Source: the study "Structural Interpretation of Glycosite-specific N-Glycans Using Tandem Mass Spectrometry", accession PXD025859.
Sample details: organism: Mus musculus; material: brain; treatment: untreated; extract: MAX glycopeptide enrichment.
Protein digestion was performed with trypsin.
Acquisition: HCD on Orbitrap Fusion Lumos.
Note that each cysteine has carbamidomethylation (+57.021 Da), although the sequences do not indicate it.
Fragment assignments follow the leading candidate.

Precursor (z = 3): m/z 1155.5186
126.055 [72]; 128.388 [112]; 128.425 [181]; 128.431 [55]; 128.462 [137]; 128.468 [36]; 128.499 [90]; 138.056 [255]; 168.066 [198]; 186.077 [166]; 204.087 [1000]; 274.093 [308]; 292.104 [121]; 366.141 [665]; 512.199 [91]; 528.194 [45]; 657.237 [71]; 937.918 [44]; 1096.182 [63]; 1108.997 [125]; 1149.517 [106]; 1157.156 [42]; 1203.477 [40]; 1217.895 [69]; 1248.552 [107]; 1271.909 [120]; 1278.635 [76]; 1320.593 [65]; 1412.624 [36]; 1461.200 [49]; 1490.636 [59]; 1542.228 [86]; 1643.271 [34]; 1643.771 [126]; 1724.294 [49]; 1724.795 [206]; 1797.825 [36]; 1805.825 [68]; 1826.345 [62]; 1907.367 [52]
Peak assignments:
  937.92 y18++
  1109.00 y22++
  1149.52 precursor-H2O+++
  1203.48 y11+
  1248.55 b13+
  1490.64 y14+
Ranked matches:
1. GEGSSSLHASSFTPGTSPTSVSSLDEDSDSSPSHK (confidence 60%)